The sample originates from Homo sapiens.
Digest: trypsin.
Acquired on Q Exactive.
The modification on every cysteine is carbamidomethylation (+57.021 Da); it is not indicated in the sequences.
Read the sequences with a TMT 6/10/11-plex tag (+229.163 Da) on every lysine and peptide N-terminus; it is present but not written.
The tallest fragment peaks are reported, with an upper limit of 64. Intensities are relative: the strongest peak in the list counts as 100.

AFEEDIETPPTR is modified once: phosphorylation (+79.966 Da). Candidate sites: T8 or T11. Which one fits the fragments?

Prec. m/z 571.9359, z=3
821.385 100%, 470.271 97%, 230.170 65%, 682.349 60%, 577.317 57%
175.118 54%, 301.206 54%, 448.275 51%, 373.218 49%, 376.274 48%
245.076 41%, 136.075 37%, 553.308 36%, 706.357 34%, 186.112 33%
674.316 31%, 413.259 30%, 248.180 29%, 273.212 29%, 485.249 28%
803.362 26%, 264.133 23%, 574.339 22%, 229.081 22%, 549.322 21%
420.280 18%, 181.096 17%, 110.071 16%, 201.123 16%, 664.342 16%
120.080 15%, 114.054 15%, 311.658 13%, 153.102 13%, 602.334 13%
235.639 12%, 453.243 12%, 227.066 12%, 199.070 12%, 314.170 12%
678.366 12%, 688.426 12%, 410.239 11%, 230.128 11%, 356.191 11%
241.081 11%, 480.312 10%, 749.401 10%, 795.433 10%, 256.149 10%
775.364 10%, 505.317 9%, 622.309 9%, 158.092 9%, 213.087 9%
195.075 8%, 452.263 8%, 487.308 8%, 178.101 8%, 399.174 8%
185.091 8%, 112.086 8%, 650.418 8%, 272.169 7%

Compatible with y4++ at 235.639, y3 at 373.218 and y4 at 470.271: T8. Not compatible: T11. Site assignment: T8 (AFEEDIET[Phospho]PPTR).

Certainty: almost certain
Fragment ions: 112.09 is imm R-NH3 | 120.08 is imm F | 158.09 is y1-NH3 | 175.12 is y1 | 227.07 is internal ED-H2O | 230.17 is tag ion | 235.64 is y4++ | 245.08 is internal ED | 273.21 is a1 | 301.21 is b1 | 356.19 is y3-NH3 | 373.22 is y3 | 420.28 is a2 | 448.28 is b2 | 452.26 is y4-H2O | 453.24 is y4-NH3 | 470.27 is y4 | 549.32 is a3 | 553.31 is y5-H3PO4 | 577.32 is b3 | 678.37 is a4 | 682.35 is y6-H3PO4 | 706.36 is b4 | 795.43 is y7-H3PO4 | 821.39 is b5